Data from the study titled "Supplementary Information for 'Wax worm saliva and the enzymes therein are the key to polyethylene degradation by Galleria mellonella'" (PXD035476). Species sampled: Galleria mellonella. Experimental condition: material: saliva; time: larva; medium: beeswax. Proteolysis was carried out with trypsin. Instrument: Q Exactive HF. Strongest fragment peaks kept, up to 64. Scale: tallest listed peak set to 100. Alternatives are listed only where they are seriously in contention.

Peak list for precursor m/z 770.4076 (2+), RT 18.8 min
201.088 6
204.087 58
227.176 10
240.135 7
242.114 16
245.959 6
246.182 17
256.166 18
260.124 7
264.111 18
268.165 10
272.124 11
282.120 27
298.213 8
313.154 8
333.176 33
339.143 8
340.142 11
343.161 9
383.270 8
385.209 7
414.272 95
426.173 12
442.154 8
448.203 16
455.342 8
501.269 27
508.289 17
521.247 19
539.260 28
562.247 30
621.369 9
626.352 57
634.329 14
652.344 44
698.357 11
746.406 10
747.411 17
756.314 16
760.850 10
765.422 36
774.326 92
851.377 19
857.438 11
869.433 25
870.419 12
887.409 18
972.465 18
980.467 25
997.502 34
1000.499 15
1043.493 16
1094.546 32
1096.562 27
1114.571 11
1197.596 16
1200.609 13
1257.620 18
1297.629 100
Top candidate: LAASTVQNEPDPAVK
Confidence: 0.99
Monoisotopic mass: 1538.7940 Da | Precursor mass error: +4.3 ppm | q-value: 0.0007 | Species: Galleria mellonella | Precursor neutral mass: 1538.801 Da
Labelled peaks:
m/z 242.114: int(AST-H2O)
m/z 246.182: y(2)
m/z 256.166: b(3)
m/z 260.124: int(AST)
m/z 268.165: int(PAV)
m/z 414.272: y(4)
m/z 626.352: y(6)
m/z 869.433: y(8)
m/z 980.467: y(9)-NH3
m/z 997.502: y(9)
m/z 1096.562: y(10)
m/z 1197.596: y(11)